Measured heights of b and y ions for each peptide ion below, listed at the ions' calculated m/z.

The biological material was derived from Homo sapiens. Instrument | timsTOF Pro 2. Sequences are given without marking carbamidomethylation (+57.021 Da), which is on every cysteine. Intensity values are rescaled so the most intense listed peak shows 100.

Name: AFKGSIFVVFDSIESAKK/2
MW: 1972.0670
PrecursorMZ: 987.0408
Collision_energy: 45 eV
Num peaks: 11
433.277 70 y4+
562.320 54 y5+
604.345 56 b6+
877.463 65 y8+
949.551 16 b9+
1024.531 38 y9+
1096.619 70 b10+
1123.599 100 y10+
1222.668 86 y11+
1482.820 76 y13+
1626.874 70 y15+

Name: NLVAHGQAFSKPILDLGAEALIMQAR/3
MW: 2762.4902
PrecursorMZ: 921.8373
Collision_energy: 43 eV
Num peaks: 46
228.134 61 b2+
327.203 58 b3+
360.693 20 b7++
374.215 25 y3+
398.240 55 b4+
466.255 100 y8++
505.255 20 y4+
535.299 47 b5+
586.826 11 y11++
592.320 24 b6+
618.339 45 y5+
625.836 68 b12++
720.379 11 b7+
731.423 90 y6+
738.920 94 b14++
757.424 26 y14++
791.416 42 b8+
796.433 50 b15++
802.460 10 y7+
805.950 20 y15++
852.975 10 b16++
917.005 46 b18++
931.503 95 y8+
938.484 33 b9+
981.526 41 b19++
1002.540 23 y9+
1017.044 53 b20++
1025.516 26 b10+
1059.562 43 y10+
1073.586 50 b21++
1086.596 33 y20++
1115.107 12 y21++
1130.128 51 b22++
1153.611 36 b11+
1172.646 63 y11+
1183.636 50 y22++
1195.649 30 b23++
1219.155 21 y23++
1268.689 24 y24++
1287.673 13 y12+
1363.748 38 b13+
1400.757 11 y13+
1476.832 25 b14+
1513.841 10 y14+
1591.859 21 b15+
1610.893 12 y15+

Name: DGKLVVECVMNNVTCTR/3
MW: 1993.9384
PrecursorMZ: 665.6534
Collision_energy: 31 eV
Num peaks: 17
301.151 40 b3+
371.211 32 b7++
436.197 31 y3+
513.303 86 b5+
537.245 100 y4+
612.372 81 b6+
636.313 32 y5+
680.323 90 b12++
729.858 32 b13++
741.414 14 b7+
750.356 100 y6+
864.399 78 y7+
901.445 42 b8+
995.440 44 y8+
1000.513 14 b9+
1094.508 32 y9+
1131.554 32 b10+

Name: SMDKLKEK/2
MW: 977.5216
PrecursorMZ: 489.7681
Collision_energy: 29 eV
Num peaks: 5
404.250 100 y3+
462.202 81 b4+
517.334 23 y4+
645.429 65 y5+
760.456 46 y6+

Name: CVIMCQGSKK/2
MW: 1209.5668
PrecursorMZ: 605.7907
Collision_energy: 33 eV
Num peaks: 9
260.106 100 b2+
362.240 10 y3+
373.190 37 b3+
419.261 47 y4+
504.231 25 b4+
707.350 97 y6+
838.391 52 y7+
951.475 27 y8+
1050.543 12 y9+

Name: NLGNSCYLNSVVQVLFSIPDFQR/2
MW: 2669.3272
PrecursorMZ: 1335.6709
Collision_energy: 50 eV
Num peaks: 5
662.326 100 y5+
775.410 93 y6+
1122.594 78 y9+
1221.663 40 y10+
1634.890 93 y14+

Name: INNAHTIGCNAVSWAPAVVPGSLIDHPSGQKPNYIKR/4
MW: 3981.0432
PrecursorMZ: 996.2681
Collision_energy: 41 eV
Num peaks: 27
548.254 23 b10++
583.772 52 b11++
633.306 58 b12++
651.321 40 b6+
676.822 55 b13++
712.891 26 y12++
764.405 30 b7+
769.862 49 b14++
770.405 12 y13++
790.457 54 y6+
805.381 100 b15++
1004.042 55 y18++
1053.576 36 y19++
1095.500 11 b10+
1103.111 70 y20++
1103.632 33 y9+
1166.537 50 b11+
1187.156 22 y22++
1190.664 23 y10+
1222.131 33 b24++
1222.674 50 y23++
1265.606 12 b12+
1315.714 28 y24++
1352.638 11 b13+
1359.230 29 y25++
1424.776 29 y12+
1609.754 46 b15+